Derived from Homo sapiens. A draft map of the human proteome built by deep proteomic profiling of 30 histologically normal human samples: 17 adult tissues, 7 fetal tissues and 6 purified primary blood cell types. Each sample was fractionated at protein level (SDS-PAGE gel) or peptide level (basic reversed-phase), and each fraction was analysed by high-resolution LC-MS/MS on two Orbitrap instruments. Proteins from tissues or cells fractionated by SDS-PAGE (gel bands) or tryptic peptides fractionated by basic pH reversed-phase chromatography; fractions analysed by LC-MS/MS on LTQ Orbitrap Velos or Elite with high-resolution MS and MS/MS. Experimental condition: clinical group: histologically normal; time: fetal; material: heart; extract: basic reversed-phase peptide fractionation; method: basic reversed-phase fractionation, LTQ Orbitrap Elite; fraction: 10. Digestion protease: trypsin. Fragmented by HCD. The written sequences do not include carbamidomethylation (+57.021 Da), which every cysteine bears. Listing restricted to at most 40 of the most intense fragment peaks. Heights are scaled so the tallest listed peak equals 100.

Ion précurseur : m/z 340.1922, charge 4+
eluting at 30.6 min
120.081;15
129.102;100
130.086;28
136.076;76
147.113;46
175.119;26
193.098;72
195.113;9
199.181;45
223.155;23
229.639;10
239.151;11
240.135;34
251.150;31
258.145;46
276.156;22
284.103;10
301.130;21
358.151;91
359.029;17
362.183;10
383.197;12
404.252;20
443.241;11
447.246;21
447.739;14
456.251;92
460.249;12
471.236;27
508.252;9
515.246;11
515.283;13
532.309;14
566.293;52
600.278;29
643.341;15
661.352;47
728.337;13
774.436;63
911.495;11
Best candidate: IIGYHLEQKEK
Chance of being right: 0.99
Modifications: none
Error: -0.3 ppm
Explained intensity: 76%
Bonds covered: 8 of 10
Protein match: Titin (TTN, Q8WZ42)
Protein positions: 25463-25473
Taxon: Homo sapiens
Precursor neutral mass: 1356.740 Da
Order not fixed by the main ion series: G3-Y4
Annotated peaks:
120.081;15 ?
129.102;100 y1-18
130.086;28 y1-17
136.076;76 imm(Y)
147.113;46 y1
175.119;26 ?
193.098;72 ?
195.113;9 ?
199.181;45 a2
223.155;23 internal-HL-28
229.639;10 ?
239.151;11 ?
240.135;34 ?
251.150;31 internal-HL
258.145;46 y2-18
276.156;22 y2
284.103;10 ?
301.130;21 internal-YH
358.151;91 internal-GYH
359.029;17 ?
362.183;10 ?
383.197;12 ?
404.252;20 y3
443.241;11 ?
447.246;21 y7-18^2+
447.739;14 y7-17^2+
456.251;92 y7^2+
460.249;12 ?
471.236;27 internal-IGYH
508.252;9 internal-HLEQ
515.246;11 internal-EQKE
515.283;13 y4-17
532.309;14 y4
566.293;52 y9^2+
600.278;29 ?
643.341;15 y5-18
661.352;47 y5
728.337;13 ?
774.436;63 y6
911.495;11 y7